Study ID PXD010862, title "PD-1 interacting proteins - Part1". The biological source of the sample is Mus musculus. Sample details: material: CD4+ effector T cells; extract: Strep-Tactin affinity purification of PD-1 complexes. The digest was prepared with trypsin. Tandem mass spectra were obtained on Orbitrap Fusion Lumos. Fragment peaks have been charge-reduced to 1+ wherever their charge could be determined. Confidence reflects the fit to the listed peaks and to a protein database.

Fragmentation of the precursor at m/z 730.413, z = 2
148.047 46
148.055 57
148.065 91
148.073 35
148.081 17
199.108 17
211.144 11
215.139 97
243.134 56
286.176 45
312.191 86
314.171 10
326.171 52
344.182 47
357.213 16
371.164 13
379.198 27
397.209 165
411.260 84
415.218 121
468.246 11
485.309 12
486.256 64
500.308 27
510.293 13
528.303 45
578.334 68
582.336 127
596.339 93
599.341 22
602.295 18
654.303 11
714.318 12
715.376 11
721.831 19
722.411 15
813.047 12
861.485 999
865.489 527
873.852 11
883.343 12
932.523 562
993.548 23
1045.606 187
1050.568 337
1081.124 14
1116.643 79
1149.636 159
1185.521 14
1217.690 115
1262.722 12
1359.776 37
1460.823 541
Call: EITALAPSTM(cam)KIK
Est. probability: 30%
Competing matches: EITALAPSTMK(cam)IK [10%]
Too few site-determining ions to place the modification firmly.
Measured neutral mass: 1458.811 Da
Annotation, assuming the first:
y7 861.485
y8 932.523
y9 1045.606
y10 1116.643
y11 1217.690
b2 243.134
b3 344.182
b4 415.218
b5 528.303
b6 599.341
b3-H2O 326.171
b4-H2O 397.209
b5-H2O 510.293
a2 215.139
a5 500.308
int(ITA) 286.176
int(TALA) 357.213
int(PSTM(cam)K) 602.295
int(PSTM(cam)KI) 715.376